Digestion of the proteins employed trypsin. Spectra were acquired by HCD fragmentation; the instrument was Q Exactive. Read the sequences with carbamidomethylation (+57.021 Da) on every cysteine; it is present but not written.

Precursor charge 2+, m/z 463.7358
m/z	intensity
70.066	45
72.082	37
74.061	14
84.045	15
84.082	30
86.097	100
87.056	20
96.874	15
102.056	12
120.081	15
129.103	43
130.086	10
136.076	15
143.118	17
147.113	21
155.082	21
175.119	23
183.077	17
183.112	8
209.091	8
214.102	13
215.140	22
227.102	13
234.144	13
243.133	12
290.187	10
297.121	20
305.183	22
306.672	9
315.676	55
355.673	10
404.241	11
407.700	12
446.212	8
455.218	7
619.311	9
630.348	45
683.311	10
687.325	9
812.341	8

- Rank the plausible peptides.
  (pyro)-QANPEVASK
Confidence in the match: high
Other contenders: -

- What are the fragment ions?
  {"imm(P)": 70.066, "imm(V)": 72.082, "a1": 84.045, "imm(K-NH3)": 84.082, "imm(N)": 87.056, "imm(E)": 102.056, "y1-H2O": 129.103, "y1-NH3": 130.086, "y1": 147.113, "a2": 155.082, "b2": 183.077, "internal PE-H2O": 209.091, "internal PE": 227.102, "y2": 234.144, "b3": 297.121, "y3": 305.183, "y6-H2O 2+": 306.672, "y6 2+": 315.676, "p-NH3 2+": 455.218, "y6": 630.348}

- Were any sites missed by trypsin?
  No site was missed.

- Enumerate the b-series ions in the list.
  b2 and b3.

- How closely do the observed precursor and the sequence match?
  That is an error of +7.0 ppm, since the calculated m/z is 463.7325.